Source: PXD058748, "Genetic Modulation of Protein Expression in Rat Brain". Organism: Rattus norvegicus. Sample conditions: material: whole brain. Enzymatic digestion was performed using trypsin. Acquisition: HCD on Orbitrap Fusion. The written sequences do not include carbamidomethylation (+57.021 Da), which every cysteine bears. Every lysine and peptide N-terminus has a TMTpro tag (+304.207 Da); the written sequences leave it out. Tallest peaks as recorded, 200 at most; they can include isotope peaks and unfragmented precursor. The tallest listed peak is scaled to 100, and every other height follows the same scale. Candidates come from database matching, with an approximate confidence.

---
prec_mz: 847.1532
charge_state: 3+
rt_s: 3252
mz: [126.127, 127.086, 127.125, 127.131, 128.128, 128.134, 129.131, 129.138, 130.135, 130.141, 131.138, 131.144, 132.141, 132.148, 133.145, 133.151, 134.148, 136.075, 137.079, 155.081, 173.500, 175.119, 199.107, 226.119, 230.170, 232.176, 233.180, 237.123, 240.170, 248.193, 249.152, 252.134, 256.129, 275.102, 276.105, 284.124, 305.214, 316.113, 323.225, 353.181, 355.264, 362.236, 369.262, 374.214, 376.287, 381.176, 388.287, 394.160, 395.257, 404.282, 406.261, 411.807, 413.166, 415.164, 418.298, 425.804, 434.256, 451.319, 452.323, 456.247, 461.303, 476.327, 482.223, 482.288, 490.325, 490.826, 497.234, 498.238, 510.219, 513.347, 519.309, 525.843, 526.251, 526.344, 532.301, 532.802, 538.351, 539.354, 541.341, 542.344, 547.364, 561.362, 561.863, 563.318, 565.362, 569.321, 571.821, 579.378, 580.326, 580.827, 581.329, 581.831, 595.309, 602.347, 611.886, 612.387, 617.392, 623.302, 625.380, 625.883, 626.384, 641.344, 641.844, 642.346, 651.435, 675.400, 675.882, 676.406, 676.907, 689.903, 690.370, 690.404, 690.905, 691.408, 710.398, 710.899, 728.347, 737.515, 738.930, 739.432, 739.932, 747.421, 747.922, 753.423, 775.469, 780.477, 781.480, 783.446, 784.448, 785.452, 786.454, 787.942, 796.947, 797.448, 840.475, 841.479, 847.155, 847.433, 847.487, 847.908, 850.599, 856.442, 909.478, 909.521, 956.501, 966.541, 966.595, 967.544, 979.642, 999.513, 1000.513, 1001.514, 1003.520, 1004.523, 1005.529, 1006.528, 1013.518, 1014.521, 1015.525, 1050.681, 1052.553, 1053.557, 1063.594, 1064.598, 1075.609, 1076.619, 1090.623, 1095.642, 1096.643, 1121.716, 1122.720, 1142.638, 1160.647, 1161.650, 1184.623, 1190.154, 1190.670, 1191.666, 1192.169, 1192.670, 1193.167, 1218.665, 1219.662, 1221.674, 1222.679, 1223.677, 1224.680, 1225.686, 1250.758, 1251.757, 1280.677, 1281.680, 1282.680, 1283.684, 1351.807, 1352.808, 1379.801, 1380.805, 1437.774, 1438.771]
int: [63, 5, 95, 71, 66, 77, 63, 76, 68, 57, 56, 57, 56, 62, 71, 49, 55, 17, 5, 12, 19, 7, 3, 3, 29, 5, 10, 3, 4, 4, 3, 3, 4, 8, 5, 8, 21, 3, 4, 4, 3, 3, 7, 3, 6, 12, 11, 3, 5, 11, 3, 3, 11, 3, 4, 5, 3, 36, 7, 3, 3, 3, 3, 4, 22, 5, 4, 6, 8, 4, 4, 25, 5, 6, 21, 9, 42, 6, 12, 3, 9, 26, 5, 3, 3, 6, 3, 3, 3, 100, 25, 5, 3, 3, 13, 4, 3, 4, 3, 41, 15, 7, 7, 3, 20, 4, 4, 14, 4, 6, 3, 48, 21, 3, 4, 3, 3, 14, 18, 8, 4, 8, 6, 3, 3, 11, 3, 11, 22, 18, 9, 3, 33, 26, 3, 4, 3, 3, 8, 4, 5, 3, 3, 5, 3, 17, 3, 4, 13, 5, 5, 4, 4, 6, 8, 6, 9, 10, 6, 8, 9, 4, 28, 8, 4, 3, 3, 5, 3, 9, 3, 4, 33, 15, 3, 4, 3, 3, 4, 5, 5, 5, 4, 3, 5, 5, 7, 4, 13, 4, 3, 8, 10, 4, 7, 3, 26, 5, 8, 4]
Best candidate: KLEAAEEPPGEELSK - 99%
Modifications: only the fixed ones | Molecular formula: C94[13C]21H190N20[15N]6O36 | Backbone bonds with an ion: 14 of 14 | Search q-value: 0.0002 | From protein: Cryptochrome-2 (Cry2, Q923I8)
Fragment assignments:
* 451.319 = y1
* 538.351 = y2
* 651.435 = y3
* 780.477 = y4
* 909.521 = y5
* 966.541 = y6
* 1063.594 = y7
* 532.301 = y7++
* 1160.647 = y8
* 580.827 = y8++
* 737.515 = b1
* 369.262 = b1++
* 850.599 = b2
* 425.804 = b2++
* 979.642 = b3
* 490.325 = b3++
* 1050.681 = b4
* 525.843 = b4++
* 1121.716 = b5
* 561.362 = b5++
* 1250.758 = b6
* 625.883 = b6++
* 1379.801 = b7
* 690.404 = b7++
* 738.930 = b8++
* 1142.638 = y8-H2O
* 571.821 = y8-H2O++
* 1351.807 = a7
* 841.479 = parent-NH3+++
* 847.155 = parent+++
* 127.086 = internal PG-CO
* 155.081 = internal PG
* 252.134 = internal PPG
* 284.124 = internal PGE
* 316.113 = internal GEE
* 381.176 = internal EPPG
* 413.166 = internal PGEE
* 510.219 = internal PPGEE
* 526.251 = internal PGEEL
* 623.302 = internal PPGEEL
* 305.214 = whole tag
* 126.127 = reporter
* 127.125 = reporter
* 127.131 = reporter
* 128.128 = reporter
* 128.134 = reporter
* 129.131 = reporter
* 129.138 = reporter
* 130.135 = reporter
* 130.141 = reporter
* 131.138 = reporter
* 131.144 = reporter
* 132.141 = reporter
* 132.148 = reporter
* 133.145 = reporter
* 133.151 = reporter
* 134.148 = reporter
* 452.323 = y1 M+1
* 490.826 = b3++ M+1
* 526.344 = b4++ M+1
* 532.802 = y7++ M+1
* 539.354 = y2 M+1
* 561.863 = b5++ M+1
* 581.329 = y8++ M+1
* 581.831 = y8++ M+2
* 626.384 = b6++ M+1
* 690.905 = b7++ M+1
* 691.408 = b7++ M+2
* 739.432 = b8++ M+1
* 739.932 = b8++ M+2
* 781.480 = y4 M+1
* 967.544 = y6 M+1
* 1064.598 = y7 M+1
* 1122.720 = b5 M+1
* 1161.650 = y8 M+1
* 1251.757 = b6 M+1
* 1352.808 = a7 M+1
* 1380.805 = b7 M+1